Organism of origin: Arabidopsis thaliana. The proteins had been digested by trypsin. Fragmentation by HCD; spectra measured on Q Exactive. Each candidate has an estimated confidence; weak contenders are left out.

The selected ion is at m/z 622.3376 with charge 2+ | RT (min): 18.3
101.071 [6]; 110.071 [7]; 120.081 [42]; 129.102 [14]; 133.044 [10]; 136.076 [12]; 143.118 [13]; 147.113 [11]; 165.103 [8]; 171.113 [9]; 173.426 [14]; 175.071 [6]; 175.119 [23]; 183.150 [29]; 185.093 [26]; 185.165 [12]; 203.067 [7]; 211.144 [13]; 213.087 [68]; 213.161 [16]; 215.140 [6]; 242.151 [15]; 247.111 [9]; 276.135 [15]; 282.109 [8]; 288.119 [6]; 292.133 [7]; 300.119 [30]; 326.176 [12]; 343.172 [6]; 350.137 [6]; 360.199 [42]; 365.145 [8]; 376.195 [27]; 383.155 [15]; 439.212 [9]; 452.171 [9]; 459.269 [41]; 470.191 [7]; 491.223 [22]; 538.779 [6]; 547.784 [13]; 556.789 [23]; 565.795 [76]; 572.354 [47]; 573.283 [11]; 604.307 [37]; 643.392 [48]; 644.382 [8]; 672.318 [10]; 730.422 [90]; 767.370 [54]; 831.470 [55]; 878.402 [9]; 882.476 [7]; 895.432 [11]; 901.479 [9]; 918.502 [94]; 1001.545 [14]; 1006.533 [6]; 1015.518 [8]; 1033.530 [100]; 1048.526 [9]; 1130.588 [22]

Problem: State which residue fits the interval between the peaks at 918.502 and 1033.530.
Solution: The residue matching the gap of 115.028 is aspartate (D), residue mass 115.027.

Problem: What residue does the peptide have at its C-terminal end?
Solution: R (arginine).

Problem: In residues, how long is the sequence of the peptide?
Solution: Its length is 12 residues.

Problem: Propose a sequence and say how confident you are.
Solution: LPDSTSALVGQR
Reliability: 99%

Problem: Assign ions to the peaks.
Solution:
1033.530	y(10)
918.502	y(9)
730.422	y(7)
565.795	y(11)²⁺
213.087	internal-PD
831.470	y(8)
643.392	y(6)
572.354	y(5)
360.199	y(3)
459.269	y(4)
300.119	internal-PDS
183.150	a(2)
185.093	internal-PD-CO
556.789	y(11)-H2O²⁺
175.119	y(1)
1130.588	y(11)
213.161	internal-LV
211.144	b(2)
185.165	internal-LV-CO
326.176	b(3)
672.318	b(7)
901.479	y(9)-NH3
282.109	internal-PDS-H2O
1015.518	y(10)-H2O
203.067	internal-DS
101.071	immonium Q
343.172	y(3)-NH3
175.071	internal-DS-CO

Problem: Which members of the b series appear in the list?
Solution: b2, b3 and b7.

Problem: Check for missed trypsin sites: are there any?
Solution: Missed cleavages: none.